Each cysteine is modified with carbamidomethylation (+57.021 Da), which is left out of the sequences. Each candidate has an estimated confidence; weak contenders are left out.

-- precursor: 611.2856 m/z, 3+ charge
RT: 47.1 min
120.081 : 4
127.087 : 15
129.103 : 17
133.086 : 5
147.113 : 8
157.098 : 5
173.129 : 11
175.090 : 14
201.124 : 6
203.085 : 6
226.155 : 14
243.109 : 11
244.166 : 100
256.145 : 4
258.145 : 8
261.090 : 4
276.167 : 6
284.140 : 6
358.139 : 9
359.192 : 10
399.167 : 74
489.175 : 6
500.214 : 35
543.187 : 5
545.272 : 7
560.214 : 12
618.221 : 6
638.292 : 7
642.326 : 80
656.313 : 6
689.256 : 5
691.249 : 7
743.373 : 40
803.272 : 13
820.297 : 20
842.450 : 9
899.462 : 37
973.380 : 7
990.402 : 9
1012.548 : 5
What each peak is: y2 (244.166); y5 (642.326); internal PWD (399.167); y6 (743.373); y8 (899.462); internal TPWD (500.214); b7 (820.297); y1-H2O (129.103); y2-H2O (226.155); a2 (175.090); b7-NH3 (803.272); b5 (560.214); internal VT-CO (173.129); internal NQ (243.109); y3 (359.192); b9 (990.402); internal NQD (358.139); y1 (147.113); internal GVT (258.145); b9-NH3 (973.380); y4 (545.272); b6 (691.249); internal VT (201.124); b2 (203.085); internal PW (284.140); internal MNQD (489.175); b5-NH3 (543.187); y9 (1012.548); internal GV (157.098); internal ME (261.090); internal PW-CO (256.145)
Top hit: AMNQDMEIGVTPWDPK (confident)
Chemical formula: C79H122N20O26S2
Calculated monoisotopic mass: 1830.8281 Da
Bonds covered: 12 of 15

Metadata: Organism of origin: Homo sapiens. The technique used to fragment the peptides was HCD.